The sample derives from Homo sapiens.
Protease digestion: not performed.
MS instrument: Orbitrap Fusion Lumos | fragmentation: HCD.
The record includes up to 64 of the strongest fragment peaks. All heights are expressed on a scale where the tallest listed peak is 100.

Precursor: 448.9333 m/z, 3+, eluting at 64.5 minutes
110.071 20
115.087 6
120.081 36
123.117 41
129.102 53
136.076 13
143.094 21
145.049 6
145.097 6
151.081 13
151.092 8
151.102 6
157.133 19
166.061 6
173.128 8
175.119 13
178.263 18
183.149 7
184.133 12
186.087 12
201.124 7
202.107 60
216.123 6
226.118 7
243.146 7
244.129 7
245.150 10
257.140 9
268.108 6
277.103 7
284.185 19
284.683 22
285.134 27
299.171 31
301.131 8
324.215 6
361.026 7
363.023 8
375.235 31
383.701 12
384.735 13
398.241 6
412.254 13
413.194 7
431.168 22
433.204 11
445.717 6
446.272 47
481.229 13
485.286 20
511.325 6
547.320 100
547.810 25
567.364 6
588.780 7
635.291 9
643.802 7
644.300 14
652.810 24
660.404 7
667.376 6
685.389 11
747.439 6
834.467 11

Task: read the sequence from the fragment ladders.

Precursor neutral mass is 1343.778 Da (m/z 448.9333, charge state 3+).

Reading from the C-terminal end, the y series starts at water plus a proton (19.018):
y1 175.119: +156.101 = R
y3 375.235: +200.116 = a mass that would fit L/I + S, or T + V
y4 446.272: +71.037 = A
y5 547.320: +101.048 = T
y6 660.404: +113.084 = L/I
y7 747.439: +87.035 = S
y8 834.467: +87.028 = S
Mass difference, last y ion to MH+: 510.32 = a stretch of undetermined residues

b series (read from the N-terminus; start 1.007, a proton):
b? 299.171: +298.164 = a stretch of undetermined residues
b? 412.254: +113.083 = L/I
b? 511.325: +99.071 = V
b? 685.389: +174.064 = a mass that would fit A + C, or S + S

Partial sequence: [gap 298.164]LVSSLTA[gap 200.116]R. L = Leu or Ile.

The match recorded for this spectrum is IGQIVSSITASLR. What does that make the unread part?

298.164: IGQ, 298.164 by calculation
200.116: SL, 200.116 by calculation
Total: 1343.777 Da calculated, 1343.778 Da from the precursor.

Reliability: 0.99
Fragment assignments:
y1: 175.119
b3: 299.171
y3: 375.235
internal GQIV: 398.241
b4: 412.254
y4: 446.272
b5: 511.325
y5: 547.320
y6: 660.404
b7-H2O: 667.376
b7: 685.389
y7: 747.439
y8: 834.467